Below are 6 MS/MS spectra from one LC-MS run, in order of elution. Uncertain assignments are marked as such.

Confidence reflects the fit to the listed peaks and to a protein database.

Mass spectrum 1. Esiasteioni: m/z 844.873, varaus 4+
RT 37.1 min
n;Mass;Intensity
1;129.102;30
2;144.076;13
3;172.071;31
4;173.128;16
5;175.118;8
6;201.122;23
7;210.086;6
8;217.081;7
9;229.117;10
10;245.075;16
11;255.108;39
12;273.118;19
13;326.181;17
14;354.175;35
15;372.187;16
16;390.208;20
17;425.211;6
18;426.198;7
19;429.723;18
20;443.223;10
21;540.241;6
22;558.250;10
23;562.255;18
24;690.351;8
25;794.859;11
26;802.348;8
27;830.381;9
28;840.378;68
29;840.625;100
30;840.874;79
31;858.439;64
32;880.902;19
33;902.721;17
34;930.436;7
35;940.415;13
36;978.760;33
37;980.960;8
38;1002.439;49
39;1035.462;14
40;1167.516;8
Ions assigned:
  144.08 a2
  172.07 b2
  173.13 TV-CO internal
  175.12 y1
  201.12 TV internal
  217.08 DE-CO internal
  229.12 DL internal
  245.08 DE internal
  255.11 b3-H2O
  273.12 b3
  354.18 b4-H2O
  372.19 b4
  390.21 y3
  425.21 b5-H2O
  429.72 y8^2
  443.22 b5
  540.24 b6-H2O
  558.25 b6
  562.26 y5
  690.35 y6
  794.86 y15^2
  830.38 y16^2
  840.38 precursor-H2O^4
  840.63 precursor-NH3^4
  840.87 precursor-NH3^4 isotope
  858.44 y8
  880.90 y17^2
  902.72 y25^3
  930.44 y18^2
  940.42 y26^3
  978.76 y27^3
  980.96 y19^2
  1002.44 y28^3
  1035.46 y29^3
  1167.52 y22^2
Candidate peptides: {"[+57.0215]-GGTVADLDEQDEETVTAGGKEDEDPAKGDQSR": "75%"}

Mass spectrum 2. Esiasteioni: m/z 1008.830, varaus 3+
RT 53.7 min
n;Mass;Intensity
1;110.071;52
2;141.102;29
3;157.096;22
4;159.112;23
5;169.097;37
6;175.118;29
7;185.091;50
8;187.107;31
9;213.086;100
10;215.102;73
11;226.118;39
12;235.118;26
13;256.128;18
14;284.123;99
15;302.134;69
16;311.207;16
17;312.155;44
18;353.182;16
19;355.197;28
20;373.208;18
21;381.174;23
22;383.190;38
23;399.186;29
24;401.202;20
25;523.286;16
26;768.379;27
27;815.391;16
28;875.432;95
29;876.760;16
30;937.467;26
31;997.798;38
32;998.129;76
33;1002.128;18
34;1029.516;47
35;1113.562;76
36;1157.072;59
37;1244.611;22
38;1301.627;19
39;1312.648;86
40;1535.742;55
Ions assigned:
  110.07 imm(H)
  141.10 PA-CO internal
  157.10 SP-CO internal
  169.10 PA internal
  175.12 y1
  185.09 SP internal
  187.11 a2
  213.09 PD internal
  215.10 b2
  226.12 PAG internal
  235.12 PH internal
  256.13 SPA internal
  284.12 b3-H2O
  302.13 b3
  312.16 VPD internal
  353.18 SPAP internal
  355.20 VSPA internal
  373.21 a4
  383.19 b4-H2O
  399.19 DSVP internal
  401.20 b4
  523.29 PSPAGI internal
  768.38 y13^2
  815.39 y6
  937.47 y17^2
  1029.52 y8
  1113.56 y21^2
  1157.07 y22^2
  1244.61 y10
  1301.63 y11
  1312.65 y25^2
  1535.74 y13
Candidate peptides: {"VDSVPDVSPAPSPAGIPHGSQTIGNH[+57.0215]FQR": "35%"}

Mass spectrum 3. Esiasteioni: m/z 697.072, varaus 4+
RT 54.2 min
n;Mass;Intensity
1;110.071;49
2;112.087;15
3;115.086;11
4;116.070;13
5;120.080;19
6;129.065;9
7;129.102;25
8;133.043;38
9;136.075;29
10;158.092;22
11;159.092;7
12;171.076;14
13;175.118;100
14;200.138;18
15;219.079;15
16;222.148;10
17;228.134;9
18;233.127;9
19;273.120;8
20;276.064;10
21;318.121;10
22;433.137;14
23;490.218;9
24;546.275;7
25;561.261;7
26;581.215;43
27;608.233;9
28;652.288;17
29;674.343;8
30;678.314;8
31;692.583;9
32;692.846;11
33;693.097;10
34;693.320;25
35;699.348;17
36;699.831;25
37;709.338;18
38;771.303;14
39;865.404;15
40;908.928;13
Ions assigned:
  110.07 imm(H)
  112.09 imm(R-NH3)
  136.08 imm(Y)
  158.09 y1-NH3
  159.09 imm(W)
  175.12 y1
  546.28 b5
  692.58 precursor-H2O^4
  709.34 b6
  865.40 y14^2
  908.93 y15^2
Candidate peptides: {"ASHHIYPYSSSQD[-18.0106]DEEWLRPVMR": "10%", "ASHHIYPYSSSQDD[-18.0106]EEWLRPVMR": "10%", "ASHHIYPYSS[-18.0106]SQDDEEWLRPVMR": "5%", "ASHHIYPYSSS[-18.0106]QDDEEWLRPVMR": "5%"}
Localization is not certain.

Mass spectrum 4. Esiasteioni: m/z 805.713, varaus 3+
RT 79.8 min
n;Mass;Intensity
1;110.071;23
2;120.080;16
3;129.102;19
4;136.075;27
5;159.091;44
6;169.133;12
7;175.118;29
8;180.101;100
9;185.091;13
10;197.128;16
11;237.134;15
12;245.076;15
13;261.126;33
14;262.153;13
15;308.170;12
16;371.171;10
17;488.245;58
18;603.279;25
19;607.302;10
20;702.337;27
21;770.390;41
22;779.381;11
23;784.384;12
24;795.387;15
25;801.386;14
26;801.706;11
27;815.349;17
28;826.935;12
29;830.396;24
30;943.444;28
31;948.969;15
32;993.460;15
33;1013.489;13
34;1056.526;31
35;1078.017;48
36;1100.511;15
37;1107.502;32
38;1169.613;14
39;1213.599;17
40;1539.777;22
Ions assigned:
  159.09 imm(W)
  175.12 y1
  197.13 b2-CH4SO
  261.13 b2
  371.17 PSW internal
  770.39 y13^2
  784.38 precursor-CH4SO^3
  815.35 y7
  826.94 y14^2
  943.44 y8
  948.97 y16^2
  1013.49 y17^2
  1056.53 y9
  1078.02 y18^2
  1169.61 y10
  1539.78 y13
Candidate peptides: {"LM[+15.9949]EEDELPSWIIKD[-18.0106]DAEVER": "30%", "LM[+15.9949]EEDELPSWIIKDD[-18.0106]AEVER": "30%", "LM[+15.9949]EEDELPSWIIKDDAE[-18.0106]VER": "15%", "LM[+15.9949]EEDELPSWIIKDDAEVE[-18.0106]R": "15%"}
Localization is not certain.

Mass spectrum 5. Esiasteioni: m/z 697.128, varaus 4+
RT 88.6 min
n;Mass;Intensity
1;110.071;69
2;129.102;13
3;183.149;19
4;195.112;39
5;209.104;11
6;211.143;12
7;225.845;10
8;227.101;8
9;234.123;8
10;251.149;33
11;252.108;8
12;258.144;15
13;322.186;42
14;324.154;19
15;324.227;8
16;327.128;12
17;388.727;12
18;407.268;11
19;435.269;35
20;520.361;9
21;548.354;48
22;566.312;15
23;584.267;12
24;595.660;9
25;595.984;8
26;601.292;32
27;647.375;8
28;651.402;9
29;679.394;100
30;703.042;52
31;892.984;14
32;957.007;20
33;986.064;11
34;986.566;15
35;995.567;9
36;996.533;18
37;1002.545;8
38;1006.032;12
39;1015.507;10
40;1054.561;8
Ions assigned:
  110.07 imm(H)
  129.10 y1-H2O
  183.15 PI-CO internal
  195.11 PP internal
  209.10 HA internal
  211.14 PI internal
  227.10 PE internal
  251.15 b2
  252.11 NH internal
  258.14 y2-NH3
  322.19 b3
  324.15 PPE internal
  324.23 PII internal
  327.13 DPN internal
  388.73 b7^2
  435.27 b4
  520.36 a5
  548.35 b5
  584.27 y5-NH3
  601.29 y5
  647.38 PPEPII internal
  651.40 a6
  679.39 b6
  703.04 y19^3
  957.01 y17^2
  986.06 b18^2
  986.57 b18^2 isotope
  996.53 y18-H2O^2
  1002.55 b9
Candidate peptides: {"LHALLMPPEPIIINHVIS[-18.0106]VDPNDQK": "10%", "LHALLMPPE[-18.0106]PIIINHVISVDPNDQK": "10%", "LHALLMPPEPIIINHVISVD[-18.0106]PNDQK": "5%"}
Localization is not certain.

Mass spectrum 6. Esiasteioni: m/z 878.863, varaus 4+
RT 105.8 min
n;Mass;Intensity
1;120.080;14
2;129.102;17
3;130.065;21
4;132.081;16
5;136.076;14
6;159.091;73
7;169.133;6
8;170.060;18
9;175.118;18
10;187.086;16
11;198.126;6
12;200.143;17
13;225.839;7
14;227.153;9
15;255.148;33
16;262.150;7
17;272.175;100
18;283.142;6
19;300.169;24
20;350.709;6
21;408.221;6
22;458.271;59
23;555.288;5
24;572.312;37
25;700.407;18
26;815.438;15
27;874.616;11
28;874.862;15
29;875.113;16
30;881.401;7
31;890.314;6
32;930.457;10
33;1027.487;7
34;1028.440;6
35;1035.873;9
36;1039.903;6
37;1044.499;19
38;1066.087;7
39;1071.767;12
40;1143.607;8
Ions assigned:
  120.08 imm(F)
  136.08 imm(Y)
  159.09 imm(W)
  175.12 y1
  262.15 y2
  272.18 a2
  300.17 b2
  350.71 y6^2
  408.22 y7^2
  458.27 y4
  555.29 y5-NH3
  572.31 y5
  700.41 y6
  815.44 y7
  874.62 precursor-NH3^4
  874.86 precursor-NH3^4 isotope
  875.11 precursor-NH3^4 2nd isotope
  930.46 y8
  1027.49 y9-NH3
  1044.50 y9
  1071.77 y26^3
Candidate peptides: {"WILDTDTFNEWMNEEDYEVNDDKNPVSR with a calcium ion in place of two protons (+37.947 Da) (unlocalised)": "40%"}

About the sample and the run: The biological source of the sample is Homo sapiens. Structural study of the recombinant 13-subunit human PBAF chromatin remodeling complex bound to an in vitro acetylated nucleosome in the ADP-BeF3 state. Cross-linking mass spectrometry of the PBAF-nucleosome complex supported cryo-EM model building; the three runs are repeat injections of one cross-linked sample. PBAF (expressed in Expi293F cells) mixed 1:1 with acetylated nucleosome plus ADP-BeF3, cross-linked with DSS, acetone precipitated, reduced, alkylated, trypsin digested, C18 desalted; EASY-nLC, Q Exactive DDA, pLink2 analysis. Sample conditions: strain: Expi293F; material: purified recombinant PBAF complex bound to acetylated nucleosome; treatment: DSS cross-linking with ADP-BeF3. Enzyme used for proteolysis: trypsin. Run on Q Exactive, fragmented with HCD.